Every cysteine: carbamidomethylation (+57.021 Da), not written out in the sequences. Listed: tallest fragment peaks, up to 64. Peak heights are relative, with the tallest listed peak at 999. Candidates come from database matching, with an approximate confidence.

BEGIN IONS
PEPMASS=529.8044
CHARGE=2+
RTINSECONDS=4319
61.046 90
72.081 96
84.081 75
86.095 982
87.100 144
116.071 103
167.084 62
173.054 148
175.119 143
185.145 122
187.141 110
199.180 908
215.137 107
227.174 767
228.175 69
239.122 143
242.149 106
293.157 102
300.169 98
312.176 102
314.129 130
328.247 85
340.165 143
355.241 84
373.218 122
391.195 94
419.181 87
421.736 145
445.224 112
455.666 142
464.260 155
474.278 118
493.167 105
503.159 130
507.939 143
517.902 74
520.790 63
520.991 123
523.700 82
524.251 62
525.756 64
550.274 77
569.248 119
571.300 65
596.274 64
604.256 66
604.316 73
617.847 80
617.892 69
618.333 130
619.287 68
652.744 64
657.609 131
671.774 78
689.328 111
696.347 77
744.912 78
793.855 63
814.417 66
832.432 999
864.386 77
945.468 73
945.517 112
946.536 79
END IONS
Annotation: y1 = 175.119; y3 = 474.278; y7 = 832.432; y8 = 945.517; b2 = 227.174; b4 = 355.241; y4-H2O++ = 293.157; y7-H2O = 814.417; y8-H2O++ = 464.260; a2 = 199.180; precursor-H2O++ = 520.790; internal LGA = 242.149; internal WL = 300.169; Imm-L/I = 86.095
Peptide call: LLGATEWLR [good, 95%]
PTMs: none
Explained intensity: 49%
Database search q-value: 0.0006
Source protein: Hydrolase (HFX_2616, I3R7T4)
Species: Haloferax mediterranei
Neutral mass: 1057.594 Da
Order not fixed by the main ion series: G3-A4, T5-E6, W7-L8

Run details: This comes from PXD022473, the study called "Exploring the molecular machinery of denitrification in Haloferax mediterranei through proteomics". The sample under study is from Haloferax mediterranei ATCC 33500. The proteins underwent trypsin digestion. Fragmentation type: CID.